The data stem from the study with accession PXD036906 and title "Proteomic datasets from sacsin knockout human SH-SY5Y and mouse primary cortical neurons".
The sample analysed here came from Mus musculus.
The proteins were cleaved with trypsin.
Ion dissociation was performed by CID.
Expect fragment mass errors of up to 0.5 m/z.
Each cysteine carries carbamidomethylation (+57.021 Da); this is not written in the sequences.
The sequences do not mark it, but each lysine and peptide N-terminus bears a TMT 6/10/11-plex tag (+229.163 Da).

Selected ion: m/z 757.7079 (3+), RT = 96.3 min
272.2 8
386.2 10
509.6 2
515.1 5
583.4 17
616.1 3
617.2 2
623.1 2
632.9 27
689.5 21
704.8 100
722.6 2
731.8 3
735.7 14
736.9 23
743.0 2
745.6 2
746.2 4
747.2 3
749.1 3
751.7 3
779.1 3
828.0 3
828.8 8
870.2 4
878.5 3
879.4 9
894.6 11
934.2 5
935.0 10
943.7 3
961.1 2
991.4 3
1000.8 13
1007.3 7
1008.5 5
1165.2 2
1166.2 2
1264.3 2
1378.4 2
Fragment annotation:
m/z 272.2: y2 +PR
m/z 386.2: y3 +N
m/z 515.1: y4 +E
m/z 616.1: y5 +T
m/z 779.1: y6 +Y
m/z 894.6: y7 +D
m/z 1007.3: y8 +I
m/z 509.6: b9 2+
m/z 583.4: b10 2+ +F
m/z 632.9: b11 2+ +V
m/z 689.5: b12 2+ +I
m/z 879.4: b15 2+ +DYT
m/z 1000.8: b17 2+ +EN
m/z 991.4: b17-H2O 2+
m/z 751.7: p-H2O 3+
Leading candidate: SDASVSNAGFVIDYTENPR, probability 0.99
Modified residues: only the fixed ones
Formula: C95[13C]4H152N25[15N]O35
Theoretical neutral mass: 2270.1018 Da
Precursor error: +0.0 ppm
Share of listed intensity explained: 40%
Bond coverage: 9 of 18
Protein: CUB and Sushi multiple domains 2 (Csmd2, V9GX34)
Position in protein: 1582-1600
Precursor neutral mass: 2270.102 Da